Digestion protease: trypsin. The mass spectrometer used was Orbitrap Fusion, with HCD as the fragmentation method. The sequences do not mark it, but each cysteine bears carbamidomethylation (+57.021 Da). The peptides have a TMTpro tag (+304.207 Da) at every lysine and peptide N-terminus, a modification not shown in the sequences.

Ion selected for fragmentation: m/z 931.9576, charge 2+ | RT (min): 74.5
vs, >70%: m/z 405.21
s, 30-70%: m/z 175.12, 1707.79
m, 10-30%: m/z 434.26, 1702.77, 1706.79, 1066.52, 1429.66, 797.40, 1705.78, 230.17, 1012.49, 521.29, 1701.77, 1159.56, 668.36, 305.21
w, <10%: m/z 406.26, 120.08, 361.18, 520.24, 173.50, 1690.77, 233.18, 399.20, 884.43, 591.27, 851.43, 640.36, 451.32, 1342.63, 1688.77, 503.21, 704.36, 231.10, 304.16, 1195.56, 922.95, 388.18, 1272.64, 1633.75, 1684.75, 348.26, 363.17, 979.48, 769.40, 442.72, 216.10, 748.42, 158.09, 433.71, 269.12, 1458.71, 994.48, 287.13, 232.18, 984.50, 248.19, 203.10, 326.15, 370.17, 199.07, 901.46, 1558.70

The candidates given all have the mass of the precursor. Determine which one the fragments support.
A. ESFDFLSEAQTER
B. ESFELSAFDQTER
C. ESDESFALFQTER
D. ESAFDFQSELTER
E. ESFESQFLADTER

Candidate E.

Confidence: very high, 99%
Ion assignments:
* 120.08 = imm F
* 158.09 = y1-NH3
* 175.12 = y1
* 203.10 = int. TE-CO
* 216.10 = int. SQ
* 231.10 = int. TE
* 287.13 = y2-NH3
* 304.16 = y2
* 305.21 = cleaved tag
* 363.17 = int. SQF
* 388.18 = y3-NH3
* 405.21 = y3
* 406.26 = a1
* 434.26 = b1
* 503.21 = y4-NH3
* 520.24 = y4
* 521.29 = b2
* 591.27 = y5
* 640.36 = a3
* 668.36 = b3
* 704.36 = y6
* 769.40 = a4
* 797.40 = b4
* 851.43 = y7
* 884.43 = b5
* 922.95 = prec-H2O 2+
* 979.48 = y8
* 984.50 = a6
* 994.48 = b6-H2O
* 1012.49 = b6
* 1066.52 = y9
* 1159.56 = b7
* 1195.56 = y10
* 1272.64 = b8
* 1342.63 = y11
* 1429.66 = y12
* 1458.71 = b10